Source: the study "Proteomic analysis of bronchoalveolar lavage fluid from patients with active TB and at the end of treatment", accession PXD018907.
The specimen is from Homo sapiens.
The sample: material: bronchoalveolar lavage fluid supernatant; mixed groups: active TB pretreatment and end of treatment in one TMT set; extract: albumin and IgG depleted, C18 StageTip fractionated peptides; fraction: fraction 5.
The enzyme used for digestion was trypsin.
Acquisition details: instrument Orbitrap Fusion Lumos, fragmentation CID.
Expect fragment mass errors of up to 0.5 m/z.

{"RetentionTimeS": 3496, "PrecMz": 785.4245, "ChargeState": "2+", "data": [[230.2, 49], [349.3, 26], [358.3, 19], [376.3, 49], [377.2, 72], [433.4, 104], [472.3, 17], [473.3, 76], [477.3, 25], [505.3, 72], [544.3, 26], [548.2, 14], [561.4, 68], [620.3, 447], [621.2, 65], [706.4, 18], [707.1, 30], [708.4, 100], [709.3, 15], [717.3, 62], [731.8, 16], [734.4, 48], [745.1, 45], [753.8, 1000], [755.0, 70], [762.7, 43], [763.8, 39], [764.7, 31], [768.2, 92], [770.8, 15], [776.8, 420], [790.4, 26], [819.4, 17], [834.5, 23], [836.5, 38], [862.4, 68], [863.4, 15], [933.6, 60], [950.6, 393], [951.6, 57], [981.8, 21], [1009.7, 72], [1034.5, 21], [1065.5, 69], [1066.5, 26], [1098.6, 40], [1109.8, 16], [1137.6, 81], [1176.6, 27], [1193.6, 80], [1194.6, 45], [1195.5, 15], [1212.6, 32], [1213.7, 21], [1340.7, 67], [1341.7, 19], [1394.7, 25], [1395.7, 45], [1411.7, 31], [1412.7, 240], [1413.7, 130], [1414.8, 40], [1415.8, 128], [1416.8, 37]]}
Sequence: (tmt)-FQDNQFQGK(tmt)
Estimated probability: 99%
Modified residues: a TMT 6/10/11-plex tag on the N-terminus and a TMT 6/10/11-plex tag on K9 | Backbone bonds with an ion: 8 of 8 | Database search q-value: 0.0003 | Species: Homo sapiens | Stretches of unproven order: none
Interpreted peaks: y1 376.3; y2 433.4; y3 561.4; y4 708.4; y5 836.5; y6 950.6; y7 1065.5; y8 1193.6; b1 377.2; b2 505.3; b3 620.3; b4 734.4; b5 862.4; b7 1137.6; b8 1194.6; y1-18 358.3; y3-17 544.3; y5-17 819.4; b4-17 717.3; a1 349.3; a2 477.3; a5 834.5; precursor-18^2 776.8; b3 isotope 621.2; y4 isotope 709.3; b5 isotope 863.4; y6 isotope 951.6; y7 isotope 1066.5; b8 isotope 1195.5